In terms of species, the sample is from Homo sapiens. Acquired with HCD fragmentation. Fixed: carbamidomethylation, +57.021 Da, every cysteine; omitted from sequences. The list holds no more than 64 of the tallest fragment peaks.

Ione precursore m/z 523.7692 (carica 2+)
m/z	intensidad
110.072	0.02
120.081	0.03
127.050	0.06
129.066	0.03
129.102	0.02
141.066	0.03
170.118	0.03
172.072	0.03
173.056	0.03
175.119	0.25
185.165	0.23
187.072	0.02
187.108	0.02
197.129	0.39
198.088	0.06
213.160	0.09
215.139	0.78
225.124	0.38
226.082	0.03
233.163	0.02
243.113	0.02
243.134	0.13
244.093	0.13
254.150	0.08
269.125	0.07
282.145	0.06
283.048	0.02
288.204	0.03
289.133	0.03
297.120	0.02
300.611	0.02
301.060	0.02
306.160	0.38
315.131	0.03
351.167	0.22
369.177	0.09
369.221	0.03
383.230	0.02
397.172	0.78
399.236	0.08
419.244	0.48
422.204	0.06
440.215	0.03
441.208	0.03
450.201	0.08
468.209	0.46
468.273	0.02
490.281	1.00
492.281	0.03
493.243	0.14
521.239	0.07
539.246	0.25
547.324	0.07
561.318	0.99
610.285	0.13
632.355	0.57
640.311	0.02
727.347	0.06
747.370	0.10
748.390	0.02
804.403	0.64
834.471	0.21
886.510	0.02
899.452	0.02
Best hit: ELGDAAAIMR
Chance of being right: 99%
Mods: none; Formula: C43H75N13O15S; Calculated monoisotopic mass: 1045.5226 Da; Explained intensity: 73%; Bond coverage: 7 of 9; Order taken from the database: E1-L2, G3-D4
Ion assignments: y1 (175.119), y2 (306.160), y3 (419.244), y4 (490.281), y5 (561.318), y6 (632.355), y8 (804.403), b2 (243.134), y2-NH3 (289.133), b2-H2O (225.124), b3-H2O (282.145), b4-H2O (397.172), b5-H2O (468.209), b6-H2O (539.246), b7-H2O (610.285), a2 (215.139), int GD (173.056), int DA (187.072), int GDA (244.093), int GDAA (315.131)